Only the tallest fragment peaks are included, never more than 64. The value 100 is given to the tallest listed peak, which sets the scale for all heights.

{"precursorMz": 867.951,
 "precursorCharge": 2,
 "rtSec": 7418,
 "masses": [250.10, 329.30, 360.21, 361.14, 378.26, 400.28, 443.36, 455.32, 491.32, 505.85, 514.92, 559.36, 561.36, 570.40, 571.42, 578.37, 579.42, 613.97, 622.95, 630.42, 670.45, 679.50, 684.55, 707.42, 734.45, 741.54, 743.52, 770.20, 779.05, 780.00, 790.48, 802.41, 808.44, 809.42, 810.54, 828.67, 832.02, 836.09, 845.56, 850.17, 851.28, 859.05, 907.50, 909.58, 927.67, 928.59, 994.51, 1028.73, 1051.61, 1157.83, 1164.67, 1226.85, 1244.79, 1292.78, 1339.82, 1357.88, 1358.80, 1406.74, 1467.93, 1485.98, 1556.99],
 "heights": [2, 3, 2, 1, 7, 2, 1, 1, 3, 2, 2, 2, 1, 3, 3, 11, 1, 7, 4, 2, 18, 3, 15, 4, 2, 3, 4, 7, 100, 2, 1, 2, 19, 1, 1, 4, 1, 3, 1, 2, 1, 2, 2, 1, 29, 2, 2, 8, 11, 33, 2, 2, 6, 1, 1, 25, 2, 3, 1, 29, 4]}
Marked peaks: 378.26 (y3), 491.32 (y4), 578.37 (y5), 707.42 (y6), 808.44 (y7), 1051.61 (y10), 1164.67 (y11), 1406.74 (y13), 329.30 (b1), 443.36 (b2), 571.42 (b3), 684.55 (b4), 741.54 (b5), 828.67 (b6), 927.67 (b7), 1028.73 (b8), 1157.83 (b9), 1244.79 (b10), 1357.88 (b11), 1485.98 (b12), 1556.99 (b13), 360.21 (y3-H2O), 790.48 (y7-H2O), 810.54 (b6-H2O), 1226.85 (b10-H2O), 1339.82 (b11-H2O), 1467.93 (b12-H2O), 579.42 (y5 13C), 809.42 (y7 13C), 928.59 (b7 13C), 1358.80 (b11 13C)
Match: [TMT6plex]-VNQIGSVTESLQAC[Carbamidomethyl]
Confidence: 80%
Other contenders: [TMT6plex]-VNQIGSVTESIQAC[Carbamidomethyl] 15%

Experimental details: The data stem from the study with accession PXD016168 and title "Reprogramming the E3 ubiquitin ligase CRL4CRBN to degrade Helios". Sample species: Homo sapiens. Cleaved with trypsin. Which instrument and fragmentation? Orbitrap Fusion Lumos and CID. Fragment masses are of low resolution, good to about 0.5 m/z.